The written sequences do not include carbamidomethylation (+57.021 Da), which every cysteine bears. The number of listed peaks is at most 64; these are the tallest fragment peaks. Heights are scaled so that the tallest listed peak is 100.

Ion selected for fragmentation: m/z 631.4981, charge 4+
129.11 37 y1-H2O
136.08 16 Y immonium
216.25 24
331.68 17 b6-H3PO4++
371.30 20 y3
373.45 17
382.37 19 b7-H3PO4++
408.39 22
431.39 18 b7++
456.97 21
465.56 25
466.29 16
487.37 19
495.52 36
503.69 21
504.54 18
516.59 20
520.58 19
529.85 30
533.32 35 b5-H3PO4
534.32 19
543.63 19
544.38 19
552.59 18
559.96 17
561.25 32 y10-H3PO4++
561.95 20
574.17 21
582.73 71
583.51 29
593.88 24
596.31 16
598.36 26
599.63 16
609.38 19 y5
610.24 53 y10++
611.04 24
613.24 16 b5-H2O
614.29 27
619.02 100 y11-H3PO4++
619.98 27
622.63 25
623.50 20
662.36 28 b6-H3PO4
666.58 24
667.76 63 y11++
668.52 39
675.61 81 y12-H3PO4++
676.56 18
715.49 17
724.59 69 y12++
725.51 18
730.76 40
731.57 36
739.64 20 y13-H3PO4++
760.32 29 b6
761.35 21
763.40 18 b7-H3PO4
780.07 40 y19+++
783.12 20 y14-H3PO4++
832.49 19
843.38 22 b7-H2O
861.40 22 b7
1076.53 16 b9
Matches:
* GKDS(+79.97)YETSQLDDQS(+79.97)AETHSHK | 0.85
* GKDS(+79.97)YETSQLDDQSAET(+79.97)HSHK | 0.05
These differ only in where the modification sits.
Elemental formula: C96H149N29O47P2; Monoisotopic mass: 2521.9636 Da; Precursor mass error: -0.1 ppm; Matched intensity: 46%; From protein: Osteopontin (SPP1, P10451); Taxon: Homo sapiens; Measured neutral mass: 2521.963 Da; Order not fixed by the main ion series: G1-K2, D3-E6, S8-Q9, D12-E16, T17-H18, S19-K21

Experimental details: Organism: Homo sapiens. Sample conditions: material: fresh frozen brain tissue; clinical group: normal brain. Instrument for these spectra: Orbitrap Fusion Lumos. The fragment scans are low resolution (about ±0.5 m/z).